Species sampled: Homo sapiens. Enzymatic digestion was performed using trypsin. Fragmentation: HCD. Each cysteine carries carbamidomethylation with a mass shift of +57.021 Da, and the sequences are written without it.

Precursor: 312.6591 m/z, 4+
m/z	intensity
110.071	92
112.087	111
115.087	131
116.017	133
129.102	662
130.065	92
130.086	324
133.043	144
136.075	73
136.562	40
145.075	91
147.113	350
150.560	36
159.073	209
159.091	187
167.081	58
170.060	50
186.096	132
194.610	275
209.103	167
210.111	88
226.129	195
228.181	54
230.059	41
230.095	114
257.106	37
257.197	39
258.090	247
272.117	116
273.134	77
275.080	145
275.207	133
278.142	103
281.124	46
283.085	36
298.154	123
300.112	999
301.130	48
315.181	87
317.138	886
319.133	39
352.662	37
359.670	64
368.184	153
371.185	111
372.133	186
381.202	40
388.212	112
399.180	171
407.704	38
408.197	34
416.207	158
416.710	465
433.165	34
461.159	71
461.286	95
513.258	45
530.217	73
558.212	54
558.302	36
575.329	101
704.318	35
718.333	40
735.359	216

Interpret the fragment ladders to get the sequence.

Precursor m/z = 312.6591, charge = 4+, neutral mass = 1246.607 Da.

y series, C-terminal end first, starting from the mass of water plus a proton (19.018):
y1 147.113: +128.095 = K
y2 275.207: +128.094 = K
y3 461.286: +186.079 = W
y4 575.329: +114.043 = N
y5 735.359: +160.030 = C(+57.02)
Going from the last y ion to the whole peptide (MH+): 512.26 = an open gap

Reading the b ions from the N-terminus, with a proton (1.007) as the start:
b2 317.138: +316.131 = a gap that fits C(+57.02) + R (order open)
b3 416.207: +99.069 = V
b4 513.258: +97.051 = P

Result: [316.131 Da]VPCNWKK, incomplete where a mass is shown.

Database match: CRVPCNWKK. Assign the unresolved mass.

The gap of 316.131 is C[+57.0215]R, calculated 316.132.
The peptide's calculated mass is 1246.606 Da.

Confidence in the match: 99%
Annotated peaks:
- y1, 147.113
- y2, 275.207
- y3, 461.286
- y4, 575.329
- y5, 735.359
- y5++, 368.184
- y6++, 416.710
- y6+++, 278.142
- b2, 317.138
- b2++, 159.073
- b3, 416.207
- b4, 513.258
- y1-H2O, 129.102
- y1-NH3, 130.086
- y2-H2O, 257.197
- y4-NH3, 558.302
- y5-NH3, 718.333
- y5-NH3++, 359.670
- y6-NH3++, 408.197
- b2-NH3, 300.112
- b2-NH3++, 150.560
- b3-NH3, 399.180
- a1, 133.043
- a3, 388.212
- PC-CO internal, 230.095
- PC internal, 258.090
- NW-CO internal, 273.134
- CN internal, 275.080
- NW internal, 301.130
- WK internal, 315.181
- PCN internal, 372.133
- CNW internal, 461.159
- PCNW internal, 558.212
- imm R-NH3, 112.087
- imm W, 159.091